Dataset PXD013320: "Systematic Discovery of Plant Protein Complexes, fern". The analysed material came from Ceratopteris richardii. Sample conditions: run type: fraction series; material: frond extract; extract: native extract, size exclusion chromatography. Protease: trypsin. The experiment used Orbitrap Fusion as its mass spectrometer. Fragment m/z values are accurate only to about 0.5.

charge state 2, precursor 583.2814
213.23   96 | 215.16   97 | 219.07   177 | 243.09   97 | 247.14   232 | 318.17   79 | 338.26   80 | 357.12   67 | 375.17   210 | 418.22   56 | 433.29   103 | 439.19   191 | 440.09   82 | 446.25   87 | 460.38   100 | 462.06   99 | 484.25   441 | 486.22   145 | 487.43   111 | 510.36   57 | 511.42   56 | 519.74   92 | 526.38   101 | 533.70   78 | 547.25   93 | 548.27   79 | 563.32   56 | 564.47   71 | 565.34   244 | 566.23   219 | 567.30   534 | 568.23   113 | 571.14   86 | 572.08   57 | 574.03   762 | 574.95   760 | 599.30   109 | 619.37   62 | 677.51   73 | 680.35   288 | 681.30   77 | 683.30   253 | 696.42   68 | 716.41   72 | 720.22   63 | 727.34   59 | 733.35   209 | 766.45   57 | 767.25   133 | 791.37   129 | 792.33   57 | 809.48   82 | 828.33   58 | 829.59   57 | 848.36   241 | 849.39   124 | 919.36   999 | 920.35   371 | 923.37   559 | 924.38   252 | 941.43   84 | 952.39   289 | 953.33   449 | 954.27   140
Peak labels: 919.36 y9, 574.03 parent-H2O++, 920.35 y9 M+1, 848.36 y8, 247.14 b2, 375.17 y3, 733.35 y7, 219.07 a2, 791.37 b8, 849.39 y8 M+1, 433.29 b4, 460.38 y9++, 547.25 y5, 446.25 y4, 318.17 b3, 533.70 y10++, 716.41 y7-NH3, 357.12 y3-H2O, 720.22 b7, 619.37 b6, 792.33 b8 M+1
Candidates, best first:
  VFADGETAPMK [0.99]
Elemental formula: C51H80N12O17S; Calculated mass: 1164.5485 Da; Matched intensity: 38%; Cleavages seen: 7 of 10; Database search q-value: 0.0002